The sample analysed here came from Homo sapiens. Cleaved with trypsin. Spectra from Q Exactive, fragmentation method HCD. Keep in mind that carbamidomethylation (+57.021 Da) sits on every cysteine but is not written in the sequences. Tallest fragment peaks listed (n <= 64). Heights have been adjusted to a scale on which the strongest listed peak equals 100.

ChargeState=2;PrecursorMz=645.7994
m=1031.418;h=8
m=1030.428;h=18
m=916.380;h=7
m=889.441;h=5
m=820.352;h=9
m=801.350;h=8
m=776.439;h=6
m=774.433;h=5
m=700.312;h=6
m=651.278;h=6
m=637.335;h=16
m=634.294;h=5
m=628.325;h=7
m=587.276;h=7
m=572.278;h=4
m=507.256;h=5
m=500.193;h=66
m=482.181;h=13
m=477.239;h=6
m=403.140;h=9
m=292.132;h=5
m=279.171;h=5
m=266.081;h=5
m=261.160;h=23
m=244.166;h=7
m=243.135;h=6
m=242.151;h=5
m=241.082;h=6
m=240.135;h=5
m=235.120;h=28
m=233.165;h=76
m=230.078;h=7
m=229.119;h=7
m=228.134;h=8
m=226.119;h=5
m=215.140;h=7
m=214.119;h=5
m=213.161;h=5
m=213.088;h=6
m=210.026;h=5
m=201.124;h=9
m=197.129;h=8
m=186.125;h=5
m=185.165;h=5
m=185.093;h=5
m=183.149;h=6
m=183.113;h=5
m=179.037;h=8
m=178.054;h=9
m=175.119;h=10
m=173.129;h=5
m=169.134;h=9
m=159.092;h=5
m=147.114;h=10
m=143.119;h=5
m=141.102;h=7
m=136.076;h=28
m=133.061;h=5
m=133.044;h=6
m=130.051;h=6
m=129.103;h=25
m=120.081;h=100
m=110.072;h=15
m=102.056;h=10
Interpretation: FLNDTSLPHSC (high, 99%)
Mods: only the fixed ones
Molecular formula: C55H83N15O19S
Calculated monoisotopic mass: 1289.5710 Da
Bonds covered: 7 of 10
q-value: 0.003
Observed mass: 1289.584 Da
Peptide ends: one end was not made by the enzyme
Interpreted peaks:
imm(H) 110.072
imm(F) 120.081
imm(C(cam)) 133.044
internal SL-CO 173.129
internal SL-H2O 183.113
internal SL 201.124
internal LN 228.134
internal ND 230.078
a2+ 233.165
internal PH 235.120
b2+ 261.160
y2+ 266.081
y3+ 403.140
y4-H2O+ 482.181
y4+ 500.193
y6+ 700.312
y7+ 801.350
y8+ 916.380
y9+ 1030.428